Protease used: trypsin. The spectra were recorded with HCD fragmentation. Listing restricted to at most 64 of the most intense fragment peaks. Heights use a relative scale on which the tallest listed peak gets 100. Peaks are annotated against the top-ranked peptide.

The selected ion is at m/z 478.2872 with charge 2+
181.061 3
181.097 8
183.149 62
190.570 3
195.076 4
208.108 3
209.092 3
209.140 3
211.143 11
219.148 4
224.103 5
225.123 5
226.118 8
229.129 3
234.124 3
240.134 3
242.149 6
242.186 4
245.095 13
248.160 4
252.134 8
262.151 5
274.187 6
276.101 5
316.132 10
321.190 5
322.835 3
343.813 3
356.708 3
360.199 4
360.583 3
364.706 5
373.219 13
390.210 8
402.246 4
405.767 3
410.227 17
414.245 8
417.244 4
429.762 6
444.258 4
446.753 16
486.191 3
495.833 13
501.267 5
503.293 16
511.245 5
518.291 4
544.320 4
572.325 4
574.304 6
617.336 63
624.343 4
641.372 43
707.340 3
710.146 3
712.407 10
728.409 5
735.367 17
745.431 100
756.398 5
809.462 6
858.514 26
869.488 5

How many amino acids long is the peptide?
It has 8 residues.

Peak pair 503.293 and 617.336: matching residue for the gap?
The distance between the peaks is 114.043, which fits the residue mass of asparagine (N), 114.043.

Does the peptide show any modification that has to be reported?
No, nothing to report.

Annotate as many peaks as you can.
y6+ = 745.431; y5+ = 617.336; a2+ = 183.149; y7+ = 858.514; y4+ = 503.293; y6++ = 373.219; b2+ = 211.143; y3+ = 390.210; y7++ = 429.762; internal-IQ = 242.149; y6-NH3++ = 364.706; y2+ = 262.151; y6-NH3+ = 728.409; internal-IK = 242.186

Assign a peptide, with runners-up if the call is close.
PIKNIQSR (prob. 99%)

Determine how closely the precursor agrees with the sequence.
Compared with the calculated m/z (478.2878), the error amounts to -1.3 ppm.

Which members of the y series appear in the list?
y2, y3, y4, y5, y6 and y7.